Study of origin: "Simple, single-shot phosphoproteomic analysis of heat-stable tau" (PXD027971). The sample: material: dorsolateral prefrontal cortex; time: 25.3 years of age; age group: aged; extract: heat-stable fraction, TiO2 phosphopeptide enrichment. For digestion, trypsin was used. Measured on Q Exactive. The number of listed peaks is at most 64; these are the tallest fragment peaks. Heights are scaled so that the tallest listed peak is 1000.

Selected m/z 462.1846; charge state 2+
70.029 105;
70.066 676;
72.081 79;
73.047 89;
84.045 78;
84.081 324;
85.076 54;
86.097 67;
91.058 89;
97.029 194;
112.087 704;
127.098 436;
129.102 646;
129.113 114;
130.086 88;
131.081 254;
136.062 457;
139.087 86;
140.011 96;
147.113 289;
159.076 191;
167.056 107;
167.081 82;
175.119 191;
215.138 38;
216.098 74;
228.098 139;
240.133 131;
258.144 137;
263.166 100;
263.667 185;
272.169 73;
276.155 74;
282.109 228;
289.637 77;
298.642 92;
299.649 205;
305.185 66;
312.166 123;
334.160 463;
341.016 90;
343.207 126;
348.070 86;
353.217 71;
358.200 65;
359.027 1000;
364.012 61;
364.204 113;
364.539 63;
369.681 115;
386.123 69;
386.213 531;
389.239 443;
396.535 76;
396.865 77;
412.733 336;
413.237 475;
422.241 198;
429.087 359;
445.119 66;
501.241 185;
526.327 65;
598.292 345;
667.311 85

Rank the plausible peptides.
SAS(ph)PDGGPR [99%]

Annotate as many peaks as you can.
70.066 = Imm-P | 112.087 = Imm-R-NH3 | 129.113 = Imm-R | 131.081 = a2 | 159.076 = b2 | 175.119 = y1 | 228.098 = b3-H3PO4 | 272.169 = y2 | 299.649 = y6++ | 312.166 = y3-NH3 | 334.160 = y7-H3PO4++ | 369.681 = y8-H3PO4++ | 386.213 = y4 | 501.241 = y5 | 598.292 = y6 | 667.311 = y7-H3PO4

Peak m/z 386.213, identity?
The ion y4 accounts for m/z 386.213: the last 4 residues (GGPR), charge 1+.